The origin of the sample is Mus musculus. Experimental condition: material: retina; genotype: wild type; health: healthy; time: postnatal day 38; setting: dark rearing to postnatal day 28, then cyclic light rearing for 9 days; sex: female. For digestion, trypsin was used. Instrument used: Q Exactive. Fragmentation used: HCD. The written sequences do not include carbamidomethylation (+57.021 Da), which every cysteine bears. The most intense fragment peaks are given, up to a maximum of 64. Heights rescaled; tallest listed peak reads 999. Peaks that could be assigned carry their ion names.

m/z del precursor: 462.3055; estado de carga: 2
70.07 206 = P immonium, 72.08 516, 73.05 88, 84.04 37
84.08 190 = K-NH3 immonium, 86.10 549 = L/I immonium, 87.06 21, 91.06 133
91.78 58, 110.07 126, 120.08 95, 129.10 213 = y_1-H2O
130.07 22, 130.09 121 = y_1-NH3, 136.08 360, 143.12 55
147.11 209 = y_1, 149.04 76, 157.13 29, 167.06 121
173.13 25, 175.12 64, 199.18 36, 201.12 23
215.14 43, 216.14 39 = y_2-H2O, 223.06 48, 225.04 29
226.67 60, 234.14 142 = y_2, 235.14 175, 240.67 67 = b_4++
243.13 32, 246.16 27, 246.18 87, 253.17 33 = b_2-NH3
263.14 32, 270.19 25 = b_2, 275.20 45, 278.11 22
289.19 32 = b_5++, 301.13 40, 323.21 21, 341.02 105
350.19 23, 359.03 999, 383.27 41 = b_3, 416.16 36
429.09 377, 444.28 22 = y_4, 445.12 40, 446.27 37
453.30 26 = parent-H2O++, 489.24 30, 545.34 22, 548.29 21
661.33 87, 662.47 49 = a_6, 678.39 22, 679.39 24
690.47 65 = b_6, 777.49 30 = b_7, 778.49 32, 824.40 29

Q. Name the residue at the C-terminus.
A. Lysine (K).

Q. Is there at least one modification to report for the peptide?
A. No reportable modification.

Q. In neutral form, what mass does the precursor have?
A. 922.596 Da, which is the difference m/z − 1.00728 multiplied by 2.

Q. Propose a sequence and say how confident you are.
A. LRLPPLSK [99%]

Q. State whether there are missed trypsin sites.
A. The chain stayed uncut after R2, which makes 1.

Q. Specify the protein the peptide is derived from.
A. Rhodopsin kinase GRK1 (Grk1, Q9WVL4), residues 39 to 46.

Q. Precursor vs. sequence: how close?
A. m/z calculated: 462.3055. Resulting error: +0.1 ppm.